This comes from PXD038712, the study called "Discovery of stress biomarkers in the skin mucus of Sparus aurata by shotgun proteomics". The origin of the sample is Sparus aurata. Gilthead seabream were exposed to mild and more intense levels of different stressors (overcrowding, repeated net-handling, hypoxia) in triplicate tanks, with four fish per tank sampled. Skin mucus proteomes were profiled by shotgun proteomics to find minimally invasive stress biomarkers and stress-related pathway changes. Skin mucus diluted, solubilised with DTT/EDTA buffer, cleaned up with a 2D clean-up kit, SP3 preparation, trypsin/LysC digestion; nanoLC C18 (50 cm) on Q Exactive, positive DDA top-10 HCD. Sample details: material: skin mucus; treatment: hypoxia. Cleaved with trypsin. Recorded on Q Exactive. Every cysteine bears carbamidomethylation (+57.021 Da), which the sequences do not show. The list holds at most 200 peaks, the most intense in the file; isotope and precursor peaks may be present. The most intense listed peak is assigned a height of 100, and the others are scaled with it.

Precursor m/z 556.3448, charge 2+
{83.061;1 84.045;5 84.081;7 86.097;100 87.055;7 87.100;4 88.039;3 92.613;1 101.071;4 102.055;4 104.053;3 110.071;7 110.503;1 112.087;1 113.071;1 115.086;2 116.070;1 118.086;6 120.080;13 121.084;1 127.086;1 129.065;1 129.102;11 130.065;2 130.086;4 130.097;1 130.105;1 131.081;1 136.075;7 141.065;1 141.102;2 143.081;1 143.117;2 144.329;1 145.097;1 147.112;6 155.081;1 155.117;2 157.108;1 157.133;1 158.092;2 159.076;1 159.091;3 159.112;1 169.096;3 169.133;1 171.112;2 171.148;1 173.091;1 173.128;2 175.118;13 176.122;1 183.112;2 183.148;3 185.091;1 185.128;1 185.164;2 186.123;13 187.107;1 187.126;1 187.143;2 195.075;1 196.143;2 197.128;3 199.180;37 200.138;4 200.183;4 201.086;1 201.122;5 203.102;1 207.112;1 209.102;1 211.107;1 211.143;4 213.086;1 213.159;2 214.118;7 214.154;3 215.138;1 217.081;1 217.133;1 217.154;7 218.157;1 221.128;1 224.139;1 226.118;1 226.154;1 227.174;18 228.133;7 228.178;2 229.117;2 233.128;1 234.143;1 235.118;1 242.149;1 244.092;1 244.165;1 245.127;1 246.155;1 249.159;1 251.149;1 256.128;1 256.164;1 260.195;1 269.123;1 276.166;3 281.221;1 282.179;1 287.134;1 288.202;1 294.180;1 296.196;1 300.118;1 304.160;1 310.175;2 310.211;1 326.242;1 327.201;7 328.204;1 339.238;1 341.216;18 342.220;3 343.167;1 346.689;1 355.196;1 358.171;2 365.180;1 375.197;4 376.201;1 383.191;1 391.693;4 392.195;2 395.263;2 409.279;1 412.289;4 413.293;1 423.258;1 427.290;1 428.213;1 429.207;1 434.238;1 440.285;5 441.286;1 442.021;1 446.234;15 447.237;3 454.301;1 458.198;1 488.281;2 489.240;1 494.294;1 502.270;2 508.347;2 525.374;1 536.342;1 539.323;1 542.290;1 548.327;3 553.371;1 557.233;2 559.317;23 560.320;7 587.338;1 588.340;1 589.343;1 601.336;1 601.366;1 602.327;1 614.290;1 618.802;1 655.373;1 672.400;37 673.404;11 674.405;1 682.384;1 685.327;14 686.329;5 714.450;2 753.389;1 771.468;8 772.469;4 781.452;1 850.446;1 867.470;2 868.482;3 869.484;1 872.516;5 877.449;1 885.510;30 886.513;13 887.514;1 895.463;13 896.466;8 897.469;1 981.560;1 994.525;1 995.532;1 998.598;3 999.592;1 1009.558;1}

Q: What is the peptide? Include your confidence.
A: LLNVLLAAER - firm

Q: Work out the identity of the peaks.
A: y1 175.118; y2 304.160; y3 375.197; y4 446.234; y5 559.317; y6 672.400; y7 771.468; y8 885.510; y9 998.598; b2 227.174; b3 341.216; b4 440.285; b5 553.371; y1-H2O 157.108; y1-NH3 158.092; y2-NH3 287.134; y3-NH3 358.171; y4-NH3 429.207; y5-NH3 542.290; y6-NH3 655.373; y8-NH3 868.482; y9-NH3 981.560; b4-NH3 423.258; b5-NH3 536.342; a2 199.180; a4 412.289; a5 525.374; int. AA-CO 115.086; int. AA 143.081; int. LA-CO 157.133; int. AE-CO 173.091; int. LA 185.128; int. VL-CO 185.164; int. NV-CO 186.123; int. LN-CO 200.138; int. AE 201.086; int. VL 213.159; int. NV 214.118; int. LN 228.133; int. LAA 256.164; int. VLL 326.242; int. LNV 327.201; immonium E-H2O 84.045; immonium L/I 86.097; immonium N 87.055; immonium E 102.055; immonium R-NH3 112.087; immonium L/I iso1 87.100; y1 iso1 176.122; int. NV-CO iso1 187.126; a2 iso1 200.183; b2 iso1 228.178; int. LNV iso1 328.204; b3 iso1 342.220; y3 iso1 376.201; a4 iso1 413.293; b4 iso1 441.286; y4 iso1 447.237; y5 iso1 560.320; y6 iso1 673.404; y6 iso2 674.405; y7 iso1 772.469; y8-NH3 iso1 869.484; y8 iso1 886.513; y8 iso2 887.514; y9 iso1 999.592
Probably co-isolated: KPSDWAPLVV (2+, m/z 556.31): y1 118.086; y2 217.154; b2 226.154; y4 427.290; b4 428.213; b5 614.290; b6 685.327; b8 895.463; b9 994.525